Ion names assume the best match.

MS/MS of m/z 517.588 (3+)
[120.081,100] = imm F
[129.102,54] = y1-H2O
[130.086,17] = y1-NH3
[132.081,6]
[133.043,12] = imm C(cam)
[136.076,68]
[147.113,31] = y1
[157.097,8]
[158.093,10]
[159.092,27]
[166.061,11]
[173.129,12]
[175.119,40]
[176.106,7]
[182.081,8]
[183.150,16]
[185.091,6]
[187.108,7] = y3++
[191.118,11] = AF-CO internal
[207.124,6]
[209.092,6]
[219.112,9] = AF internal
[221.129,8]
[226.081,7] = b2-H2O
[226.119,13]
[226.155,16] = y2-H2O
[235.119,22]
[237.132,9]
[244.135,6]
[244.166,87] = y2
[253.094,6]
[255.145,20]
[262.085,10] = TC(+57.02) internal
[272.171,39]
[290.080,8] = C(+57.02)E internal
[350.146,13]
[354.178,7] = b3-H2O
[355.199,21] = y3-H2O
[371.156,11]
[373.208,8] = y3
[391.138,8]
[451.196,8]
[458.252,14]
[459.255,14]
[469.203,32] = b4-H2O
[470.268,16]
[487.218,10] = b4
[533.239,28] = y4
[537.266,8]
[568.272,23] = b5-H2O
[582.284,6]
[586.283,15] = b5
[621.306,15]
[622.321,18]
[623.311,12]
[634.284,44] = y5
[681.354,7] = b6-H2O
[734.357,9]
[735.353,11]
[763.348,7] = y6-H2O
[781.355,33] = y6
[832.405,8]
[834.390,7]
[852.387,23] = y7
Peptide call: ENKDVLAFTC(+57.02)EPK, probability 99%
Explained intensity: 54% | Bonds covered: 9 of 12 | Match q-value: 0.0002

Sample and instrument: This sample is of Homo sapiens origin. Conditions of this sample: material: serum; clinical group: HLA-conferred type 1 diabetes risk; time: time of delivery. The protease used was trypsin. Instrument and fragmentation method: Q Exactive HF, HCD.